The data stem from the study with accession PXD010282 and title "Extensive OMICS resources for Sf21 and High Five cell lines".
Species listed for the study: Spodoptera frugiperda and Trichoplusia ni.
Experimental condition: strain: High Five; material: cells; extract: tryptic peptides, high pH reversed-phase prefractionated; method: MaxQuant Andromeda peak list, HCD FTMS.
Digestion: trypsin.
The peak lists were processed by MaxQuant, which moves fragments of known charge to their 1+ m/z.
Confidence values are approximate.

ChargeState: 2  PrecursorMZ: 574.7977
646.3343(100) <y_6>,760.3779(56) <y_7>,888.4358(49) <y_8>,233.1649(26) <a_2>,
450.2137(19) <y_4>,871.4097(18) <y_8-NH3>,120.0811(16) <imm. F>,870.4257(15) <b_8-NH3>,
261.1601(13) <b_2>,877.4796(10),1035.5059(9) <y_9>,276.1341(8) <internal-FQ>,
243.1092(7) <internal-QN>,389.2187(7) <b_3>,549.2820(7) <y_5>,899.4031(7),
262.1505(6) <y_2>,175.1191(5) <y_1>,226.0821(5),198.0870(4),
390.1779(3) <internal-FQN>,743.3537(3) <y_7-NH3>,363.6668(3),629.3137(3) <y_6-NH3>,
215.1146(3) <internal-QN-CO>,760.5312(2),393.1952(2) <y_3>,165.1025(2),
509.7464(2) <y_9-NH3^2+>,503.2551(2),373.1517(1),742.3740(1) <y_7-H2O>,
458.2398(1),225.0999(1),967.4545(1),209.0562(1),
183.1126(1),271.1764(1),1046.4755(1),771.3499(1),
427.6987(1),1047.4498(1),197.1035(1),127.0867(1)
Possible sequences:
  LFQNPVGMSR 0.99
Modified residues: none; Theoretical neutral mass: 1147.5808 Da; Mass error: +0.0 ppm; Cleavages seen: 9 of 9; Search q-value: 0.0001; Measured neutral mass: 1147.581 Da